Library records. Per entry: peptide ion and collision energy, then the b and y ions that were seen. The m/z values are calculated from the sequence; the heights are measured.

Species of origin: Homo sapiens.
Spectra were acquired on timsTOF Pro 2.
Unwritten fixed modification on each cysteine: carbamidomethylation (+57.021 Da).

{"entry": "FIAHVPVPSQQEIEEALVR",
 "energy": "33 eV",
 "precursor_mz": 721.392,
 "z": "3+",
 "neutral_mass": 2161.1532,
 "mass_to_charge": [358.701, 387.271, 415.243, 458.309, 469.256, 479.764, 543.793, 568.324, 587.351, 602.827, 607.822, 667.349, 699.865, 716.394, 723.891, 764.445, 829.478, 852.933, 888.452, 948.530, 958.520, 1076.589, 1086.579, 1301.670, 1333.690],
 "h": [38, 63, 86, 28, 44, 76, 48, 50, 42, 53, 48, 56, 77, 80, 38, 100, 51, 23, 35, 35, 34, 56, 16, 26, 31],
 "label": ["y6++", "y3", "y7++", "y4", "b4", "y8++", "y9++", "b5", "y5", "b11++", "y10++", "b12++", "y12++", "y6", "b13++", "b7", "y7", "b15++", "b16++", "b9", "y8", "b10", "y9", "y11", "b12"]}

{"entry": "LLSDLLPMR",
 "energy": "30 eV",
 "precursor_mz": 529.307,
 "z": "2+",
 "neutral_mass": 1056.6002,
 "mass_to_charge": [403.212, 516.296, 629.380, 744.407, 831.439, 944.523],
 "h": [45, 100, 74, 35, 61, 79],
 "label": ["y3", "y4", "y5", "y6", "y7", "y8"]}

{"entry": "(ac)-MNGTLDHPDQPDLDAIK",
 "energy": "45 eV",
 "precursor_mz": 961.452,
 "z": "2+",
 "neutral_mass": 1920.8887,
 "mass_to_charge": [331.234, 446.170, 446.261, 559.254, 559.345, 811.340, 908.393, 1023.420, 1151.479, 1248.622, 1363.558, 1662.706],
 "h": [85, 67, 80, 89, 56, 44, 100, 80, 37, 80, 26, 71],
 "label": ["y3", "b4", "y4", "b5", "y5", "b7", "b8", "b9", "b10", "y11", "b12", "b15"]}

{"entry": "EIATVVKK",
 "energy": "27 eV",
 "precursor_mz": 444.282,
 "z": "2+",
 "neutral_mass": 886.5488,
 "mass_to_charge": [243.134, 275.208, 314.171, 374.276, 574.392, 645.429, 741.451, 758.513],
 "h": [43, 29, 61, 25, 37, 100, 29, 22],
 "label": ["b2", "y2", "b3", "y3", "y5", "y6", "b7", "y7"]}

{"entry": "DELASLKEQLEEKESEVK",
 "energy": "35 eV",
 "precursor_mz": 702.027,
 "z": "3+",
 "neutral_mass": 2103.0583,
 "mass_to_charge": [245.077, 358.161, 429.198, 462.256, 507.759, 516.230, 564.301, 591.298, 609.814, 674.336, 719.393, 794.925, 821.912, 838.441, 848.436, 873.960, 886.452, 929.949, 930.502, 977.479, 1014.510, 1127.594, 1256.637],
 "h": [44, 54, 100, 87, 45, 54, 36, 44, 34, 22, 35, 89, 23, 97, 67, 64, 54, 79, 53, 10, 26, 19, 23],
 "label": ["b2", "b3", "b4", "y4", "b9++", "b5", "b10++", "y5", "y10++", "y11++", "y6", "y13++", "b14++", "y14++", "y7", "y15++", "b8", "b16++", "y16++", "y8", "b9", "b10", "b11"]}

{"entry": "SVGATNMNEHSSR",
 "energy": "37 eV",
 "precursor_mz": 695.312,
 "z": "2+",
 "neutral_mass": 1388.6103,
 "mass_to_charge": [262.151, 315.166, 486.242, 615.284, 729.327, 860.368, 974.411, 1075.458, 1128.474, 1146.496, 1203.517],
 "h": [68, 51, 73, 76, 59, 42, 91, 100, 50, 92, 98],
 "label": ["y2", "b4", "y4", "y5", "y6", "y7", "y8", "y9", "b11", "y10", "y11"]}

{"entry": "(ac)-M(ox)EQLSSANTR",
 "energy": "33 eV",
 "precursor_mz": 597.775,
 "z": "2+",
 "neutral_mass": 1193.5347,
 "mass_to_charge": [276.167, 319.096, 390.210, 447.154, 461.247, 548.279, 560.238, 635.311, 647.271, 748.395, 876.453, 1005.496],
 "h": [78, 73, 100, 44, 85, 58, 81, 64, 87, 48, 91, 74],
 "label": ["y2", "b2", "y3", "b3", "y4", "y5", "b4", "y6", "b5", "y7", "y8", "y9"]}